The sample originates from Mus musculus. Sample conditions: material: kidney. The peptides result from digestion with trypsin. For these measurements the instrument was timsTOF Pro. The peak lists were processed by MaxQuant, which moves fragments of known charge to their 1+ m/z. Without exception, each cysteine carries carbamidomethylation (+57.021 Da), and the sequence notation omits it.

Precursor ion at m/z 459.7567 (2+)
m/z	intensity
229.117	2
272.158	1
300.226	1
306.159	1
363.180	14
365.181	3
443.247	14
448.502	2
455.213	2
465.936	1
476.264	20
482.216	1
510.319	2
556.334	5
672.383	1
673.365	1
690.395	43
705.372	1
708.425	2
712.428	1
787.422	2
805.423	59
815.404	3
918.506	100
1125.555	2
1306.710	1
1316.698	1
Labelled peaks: 306.159 [y2 +MR]; 363.180 [y3 +G]; 476.264 [y4 +L]; 690.395 [y5 +K[+86.0368]]; 805.423 [y6 +D]; 229.117 [b2 +LD]; 443.247 [b3 +K[+86.0368]]; 556.334 [b4 +L]; 673.365 [y5-NH3]; 918.506 [precursor]
ID: LDK[+86.0368]LGMR [90%]
Formula: C39H71N11O12S | Calculated mass: 917.5004 Da | Share of listed intensity explained: 90% | From protein: Isovaleryl-CoA dehydrogenase, mitochondrial (Ivd, Q9JHI5) | Species: Mus musculus